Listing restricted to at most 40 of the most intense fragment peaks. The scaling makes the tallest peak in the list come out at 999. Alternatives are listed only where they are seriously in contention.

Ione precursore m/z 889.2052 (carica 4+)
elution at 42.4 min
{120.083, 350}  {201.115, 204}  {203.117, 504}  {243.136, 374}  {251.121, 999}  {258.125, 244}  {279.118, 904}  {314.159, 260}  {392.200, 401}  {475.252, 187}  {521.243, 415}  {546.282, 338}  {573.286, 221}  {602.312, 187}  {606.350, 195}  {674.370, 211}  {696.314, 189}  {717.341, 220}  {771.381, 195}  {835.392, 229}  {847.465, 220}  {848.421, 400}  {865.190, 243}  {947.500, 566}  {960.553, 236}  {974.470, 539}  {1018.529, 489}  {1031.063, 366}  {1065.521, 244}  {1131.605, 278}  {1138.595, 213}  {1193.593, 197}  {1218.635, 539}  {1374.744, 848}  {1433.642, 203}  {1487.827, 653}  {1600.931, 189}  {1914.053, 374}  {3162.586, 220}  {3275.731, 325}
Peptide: FMLELDGTENKSQFGANAILGVSLAVC(+71.04)KAGAAEK - confident
Monoisotopic mass: 3552.7956 Da; Precursor mass error: -1.1 ppm; Matched intensity: 68%; Backbone bonds with an ion: 17 of 33; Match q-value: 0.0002; Observed mass: 3552.792 Da
Marked peaks: 475.252 (y5), 546.282 (y6), 674.370 (y7), 848.421 (y8), 947.500 (y9), 1018.529 (y10), 1131.605 (y11), 1218.635 (y12), 1374.744 (y14), 1487.827 (y15), 1600.931 (y16), 1914.053 (y20), 1031.063 (y21^2), 1138.595 (y23^2), 3162.586 (y31), 3275.731 (y32), 279.118 (b2), 392.200 (b3), 521.243 (b4), 251.121 (a2), 243.136 (int LE), 120.083 (immonium F)

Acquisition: Sample source (organism): Dicentrarchus labrax. Sample conditions: run type: pooled QC. The digesting enzyme was trypsin. Instrument = TripleTOF 5600.